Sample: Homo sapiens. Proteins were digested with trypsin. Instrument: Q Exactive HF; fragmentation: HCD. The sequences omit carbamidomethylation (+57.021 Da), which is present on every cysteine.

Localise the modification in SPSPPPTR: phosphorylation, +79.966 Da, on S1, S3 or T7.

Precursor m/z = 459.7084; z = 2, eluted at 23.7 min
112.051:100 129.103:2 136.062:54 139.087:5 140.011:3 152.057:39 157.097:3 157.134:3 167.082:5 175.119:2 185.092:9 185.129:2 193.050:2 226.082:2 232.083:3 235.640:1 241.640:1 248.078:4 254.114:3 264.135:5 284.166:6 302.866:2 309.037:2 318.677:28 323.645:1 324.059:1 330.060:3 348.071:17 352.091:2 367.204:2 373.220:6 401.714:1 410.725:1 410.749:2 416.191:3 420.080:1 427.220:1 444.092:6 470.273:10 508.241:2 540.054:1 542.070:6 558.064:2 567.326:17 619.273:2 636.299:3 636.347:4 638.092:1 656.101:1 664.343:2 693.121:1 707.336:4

It is on S3, making the peptide SPS(ph)PPPTR. The fragment evidence, b2 at 185.092 and y7++ at 416.191, agrees with S3 but not with S1. A modification at S3 accounts for y5++ at 284.166, y4 at 470.273 and y5 at 567.326, whereas one at T7 does not.

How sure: high, 99%
Fragment assignments: 157.097 -> a2, 167.082 -> b2-H2O, 175.119 -> y1, 185.092 -> b2, 235.640 -> y4++, 254.114 -> b3-H3PO4, 284.166 -> y5++, 318.677 -> y6-H3PO4++, 352.091 -> b3, 367.204 -> y7-H3PO4++, 373.220 -> y3, 416.191 -> y7++, 470.273 -> y4, 567.326 -> y5, 636.347 -> y6-H3PO4